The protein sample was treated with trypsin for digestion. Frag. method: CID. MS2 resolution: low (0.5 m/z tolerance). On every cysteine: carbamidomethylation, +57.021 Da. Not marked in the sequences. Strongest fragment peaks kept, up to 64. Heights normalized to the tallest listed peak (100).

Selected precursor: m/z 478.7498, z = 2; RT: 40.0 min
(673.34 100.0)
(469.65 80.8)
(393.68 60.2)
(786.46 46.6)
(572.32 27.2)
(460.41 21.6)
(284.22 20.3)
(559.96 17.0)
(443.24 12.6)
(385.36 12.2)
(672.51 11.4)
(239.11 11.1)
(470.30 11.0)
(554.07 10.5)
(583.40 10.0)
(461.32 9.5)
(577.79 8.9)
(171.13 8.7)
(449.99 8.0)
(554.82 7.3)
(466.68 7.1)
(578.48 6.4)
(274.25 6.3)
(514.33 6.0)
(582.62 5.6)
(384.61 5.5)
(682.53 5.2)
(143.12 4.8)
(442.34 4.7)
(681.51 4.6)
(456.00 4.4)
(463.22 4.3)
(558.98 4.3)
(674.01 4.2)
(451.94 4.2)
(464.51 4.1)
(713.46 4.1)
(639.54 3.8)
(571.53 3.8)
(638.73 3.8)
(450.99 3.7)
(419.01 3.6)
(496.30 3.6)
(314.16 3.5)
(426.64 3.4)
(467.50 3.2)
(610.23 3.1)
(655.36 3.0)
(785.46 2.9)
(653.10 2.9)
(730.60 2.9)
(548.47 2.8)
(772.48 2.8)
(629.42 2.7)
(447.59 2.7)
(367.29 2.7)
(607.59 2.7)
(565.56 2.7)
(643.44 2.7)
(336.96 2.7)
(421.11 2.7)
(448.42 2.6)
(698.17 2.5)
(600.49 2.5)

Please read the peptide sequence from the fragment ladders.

The neutral mass is 955.485 Da for the 2+ precursor at m/z 478.7498.

We read the y series from the C-terminus, starting from water plus a proton (19.018):
y ion 314.16: +295.14 = a stretch that the mass alone does not identify
y ion 443.24: +129.08 = E
y ion 572.32: +129.08 = E
y ion 673.34: +101.02 = T
y ion 786.46: +113.12 = L/I
MH+ - last y ion: 170.03 = a gap, perhaps A + V, or G + L/I

b ions, from the N-terminus, starting at a proton (1.007):
b2 171.13: +170.12 = a gap, perhaps A + V, or G + L/I
b3 284.22: +113.09 = L/I
b4 385.36: +101.14 = T
b5 514.33: +128.97 = E
b6 643.44: +129.11 = E
b7 772.48: +129.04 = E
Mass difference, last b ion to MH+ minus H2O: 166.00 = a stretch that the mass alone does not identify

Combined: {170.12}LTEEE{166.00}. These steps give only the mass of each gap. L = Leu or Ile.

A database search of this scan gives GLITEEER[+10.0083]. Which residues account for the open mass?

GL weighs 170.106, for the gap of 170.12.
R[+10.0083] weighs 166.109, for the gap of 166.00.
Peptide mass: 955.485 Da (calculated).

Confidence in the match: high
Marked peaks: 314.16 [y2], 443.24 [y3], 572.32 [y4], 673.34 [y5], 786.46 [y6], 393.68 [y6++], 171.13 [b2], 284.22 [b3], 385.36 [b4], 514.33 [b5], 643.44 [b6], 772.48 [b7], 655.36 [y5-H2O], 367.29 [b4-H2O], 496.30 [b5-H2O], 143.12 [a2], 469.65 [parent-H2O++]